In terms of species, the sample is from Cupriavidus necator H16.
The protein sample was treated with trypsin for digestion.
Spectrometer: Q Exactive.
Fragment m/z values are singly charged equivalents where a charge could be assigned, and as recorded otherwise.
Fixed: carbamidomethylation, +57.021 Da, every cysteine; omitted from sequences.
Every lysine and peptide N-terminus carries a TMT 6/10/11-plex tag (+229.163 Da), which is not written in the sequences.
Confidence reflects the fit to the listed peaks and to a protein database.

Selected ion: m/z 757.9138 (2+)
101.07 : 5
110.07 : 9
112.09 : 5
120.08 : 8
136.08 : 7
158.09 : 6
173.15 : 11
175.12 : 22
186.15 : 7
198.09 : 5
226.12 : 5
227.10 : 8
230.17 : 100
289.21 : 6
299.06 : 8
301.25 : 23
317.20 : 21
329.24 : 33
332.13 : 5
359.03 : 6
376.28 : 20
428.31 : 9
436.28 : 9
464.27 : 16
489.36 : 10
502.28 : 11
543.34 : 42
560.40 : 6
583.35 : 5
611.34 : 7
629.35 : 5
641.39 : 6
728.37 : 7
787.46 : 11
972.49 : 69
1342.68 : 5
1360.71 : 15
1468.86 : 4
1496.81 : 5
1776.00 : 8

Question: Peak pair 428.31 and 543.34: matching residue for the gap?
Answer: Spacing 115.03 -> aspartate (D), residue mass 115.03.

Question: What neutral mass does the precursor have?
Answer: In daltons, 1513.813, from (m/z − 1.00728) × 2.

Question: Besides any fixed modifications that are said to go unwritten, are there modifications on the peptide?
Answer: No modifications to list.

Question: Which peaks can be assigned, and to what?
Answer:
| m/z | ion |
|---|---|
| 175.12 | y1 |
| 502.28 | y4 |
| 728.37 | y6 |
| 972.49 | y8 |
| 329.24 | b1 |
| 428.31 | b2 |
| 543.34 | b3 |
| 787.46 | b5 |
| 158.09 | y1-17 |
| 301.25 | a1 |
| 227.10 | internal PE |
| 101.07 | immonium Q |
| 112.09 | immonium R-17 |
| 120.08 | immonium F |
| 230.17 | cleaved tag |

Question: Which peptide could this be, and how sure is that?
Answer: VVDPFPEAQQR
How sure: confident, 99%

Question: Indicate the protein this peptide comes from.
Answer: Pyrroline-5-carboxylate reductase (proC, Q0K740), residues 35 to 45.